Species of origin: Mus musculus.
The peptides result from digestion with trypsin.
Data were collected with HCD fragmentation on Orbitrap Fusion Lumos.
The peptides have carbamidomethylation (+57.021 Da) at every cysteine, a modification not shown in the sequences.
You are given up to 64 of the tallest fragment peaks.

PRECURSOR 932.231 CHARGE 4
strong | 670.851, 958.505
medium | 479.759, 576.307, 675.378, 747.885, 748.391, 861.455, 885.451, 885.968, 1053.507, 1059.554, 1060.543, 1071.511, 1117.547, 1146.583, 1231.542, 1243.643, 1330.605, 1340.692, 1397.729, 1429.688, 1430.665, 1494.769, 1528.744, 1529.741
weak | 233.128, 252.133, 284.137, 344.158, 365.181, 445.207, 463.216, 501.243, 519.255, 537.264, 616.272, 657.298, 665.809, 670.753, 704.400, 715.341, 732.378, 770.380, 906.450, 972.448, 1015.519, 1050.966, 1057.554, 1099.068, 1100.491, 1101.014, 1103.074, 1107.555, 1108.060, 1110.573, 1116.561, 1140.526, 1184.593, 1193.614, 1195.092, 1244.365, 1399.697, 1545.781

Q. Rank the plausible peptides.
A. FGISDHIDSVCVVVKLPYTTPGPPSTPWVSNVTR
Conf.: 0.99

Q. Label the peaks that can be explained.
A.
y8 958.505
y12++ 670.851
y11 1243.643
y14++ M+1 748.391
y14++ 747.885
b14 M+1 1529.741
b14 1528.744
b13 1429.688
y5 576.307
b12 1330.605
b10 1071.511
b16++ 885.451
y8++ 479.759
y6 675.378
y10 1146.583
y13 1397.729
b10-H2O 1053.507
y7 861.455
y12 1340.692
b11 1231.542
y14 1494.769
y9 1059.554
b7 770.380
b6 657.298
int. PYTT 463.216
b20-NH3++ 1108.060
b20++ 1116.561
b22++ 1193.614
b9 972.448
b11++ 616.272
b12++ 665.809
int. PGPPST 537.264
int. PW 284.137
b33+++ 1184.593
b13++ 715.341
b18++ 1015.519
int. PGP 252.133
b20-H2O++ 1107.555

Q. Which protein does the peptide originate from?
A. Titin (Ttn, A2ASS6), residues 28439 to 28472.

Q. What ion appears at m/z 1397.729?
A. m/z 1397.729 is assigned as y13, that is, the last 13 residues (GPPSTPWVSNVTR), charge 1+.

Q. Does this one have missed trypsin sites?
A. 1 skipped, after K15.